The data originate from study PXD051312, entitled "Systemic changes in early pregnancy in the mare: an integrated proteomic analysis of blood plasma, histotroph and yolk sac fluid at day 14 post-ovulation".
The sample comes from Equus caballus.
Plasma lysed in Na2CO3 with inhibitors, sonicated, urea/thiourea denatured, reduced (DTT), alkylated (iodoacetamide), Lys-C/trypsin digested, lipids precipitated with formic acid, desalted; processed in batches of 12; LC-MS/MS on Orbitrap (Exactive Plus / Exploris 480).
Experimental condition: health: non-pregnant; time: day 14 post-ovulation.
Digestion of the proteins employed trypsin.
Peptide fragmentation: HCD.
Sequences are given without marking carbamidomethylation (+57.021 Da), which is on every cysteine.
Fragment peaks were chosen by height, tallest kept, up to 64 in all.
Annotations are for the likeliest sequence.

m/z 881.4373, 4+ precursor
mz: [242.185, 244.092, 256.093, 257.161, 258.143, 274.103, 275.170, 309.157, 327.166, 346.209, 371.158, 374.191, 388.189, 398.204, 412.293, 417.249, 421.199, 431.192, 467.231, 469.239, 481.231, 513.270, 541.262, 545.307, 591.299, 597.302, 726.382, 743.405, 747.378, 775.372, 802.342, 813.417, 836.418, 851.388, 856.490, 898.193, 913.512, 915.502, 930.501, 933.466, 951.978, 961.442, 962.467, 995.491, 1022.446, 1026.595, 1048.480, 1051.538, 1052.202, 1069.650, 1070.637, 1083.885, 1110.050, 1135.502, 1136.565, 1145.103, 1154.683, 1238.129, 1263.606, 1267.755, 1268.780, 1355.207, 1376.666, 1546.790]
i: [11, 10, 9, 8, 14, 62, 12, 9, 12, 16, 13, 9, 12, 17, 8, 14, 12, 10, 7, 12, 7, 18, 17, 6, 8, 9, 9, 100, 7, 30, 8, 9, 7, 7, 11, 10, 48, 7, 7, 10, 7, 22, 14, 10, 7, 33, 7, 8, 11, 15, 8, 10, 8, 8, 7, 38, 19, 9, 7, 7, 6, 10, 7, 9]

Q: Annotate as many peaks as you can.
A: 275.17: y2, 346.21: y3, 417.25: y4, 545.31: y5, 743.41: y7, 856.49: y8, 913.51: y9, 1026.60: y10, 1154.68: y11, 1267.76: y12, 1145.10: y21^2, 1238.13: y22^2, 1355.21: y24^2, 1051.54: y29^3, 1083.89: y30^3, 274.10: b3, 371.16: b4, 1048.48: b11, 775.37: b15^2, 257.16: y2-H2O, 258.14: y2-NH3, 726.38: y7-NH3, 1136.57: y21-NH3^2, 256.09: b3-H2O, 242.19: internal LK, 244.09: internal DQ, 309.16: internal PTQ-H2O, 327.17: internal PTQ, 398.20: internal PTQA, 412.29: internal LKIG, 421.20: internal PHW, 431.19: internal PAFD, 469.24: internal PTQAA, 541.26: internal PSGEGL, 597.30: internal PTQAAQ

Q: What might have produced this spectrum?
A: TGDPSGEGLPHWPAFDQNEGYLKIGIPTQAAQK
How sure: confident, 99%
Next best: none